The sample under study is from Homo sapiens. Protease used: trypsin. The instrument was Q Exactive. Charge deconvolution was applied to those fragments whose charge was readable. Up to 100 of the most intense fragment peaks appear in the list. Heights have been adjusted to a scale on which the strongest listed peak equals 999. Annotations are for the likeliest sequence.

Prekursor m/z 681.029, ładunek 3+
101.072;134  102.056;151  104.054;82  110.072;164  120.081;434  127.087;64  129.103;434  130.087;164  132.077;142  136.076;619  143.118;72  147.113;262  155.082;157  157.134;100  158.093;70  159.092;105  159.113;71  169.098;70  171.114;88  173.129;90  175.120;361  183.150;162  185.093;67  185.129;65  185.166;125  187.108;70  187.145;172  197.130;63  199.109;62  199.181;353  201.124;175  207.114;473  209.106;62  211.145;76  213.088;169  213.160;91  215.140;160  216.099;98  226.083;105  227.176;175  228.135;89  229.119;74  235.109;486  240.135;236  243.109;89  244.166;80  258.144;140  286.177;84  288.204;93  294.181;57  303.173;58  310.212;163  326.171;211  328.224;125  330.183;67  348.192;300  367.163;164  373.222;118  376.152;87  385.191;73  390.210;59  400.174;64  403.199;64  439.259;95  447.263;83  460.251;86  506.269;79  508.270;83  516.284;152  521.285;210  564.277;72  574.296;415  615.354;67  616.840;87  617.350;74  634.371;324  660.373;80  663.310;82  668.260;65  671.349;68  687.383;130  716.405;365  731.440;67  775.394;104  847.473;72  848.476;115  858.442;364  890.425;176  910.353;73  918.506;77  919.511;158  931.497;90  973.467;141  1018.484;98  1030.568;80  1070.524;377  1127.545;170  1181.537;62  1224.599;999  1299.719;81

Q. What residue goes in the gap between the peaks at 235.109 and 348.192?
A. A residue mass of 113.084, that of leucine or isoleucine (L/I), matches the observed gap of 113.083.

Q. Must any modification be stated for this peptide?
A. No, none.

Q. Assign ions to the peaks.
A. 175.12: y1, 373.22: y3, 460.25: y4, 574.30: y5, 687.38: y6, 858.44: y8, 973.47: y9, 1070.52: y10, 1127.55: y11, 564.28: y11++, 1224.60: y12, 235.11: b2, 348.19: b3, 447.26: b4, 158.09: y1-NH3, 330.18: b3-H2O, 207.11: a2, 240.14: VAS-H2O internal, 258.14: VAS internal, 310.21: VLP internal, 367.16: PGPD internal, 120.08: imm. F

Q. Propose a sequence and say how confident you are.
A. SFLVASVLPGPDGNINSPTR [99%]

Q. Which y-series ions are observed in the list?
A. y1, y3, y4, y5, y6, y8, y9, y10, y11 and y12.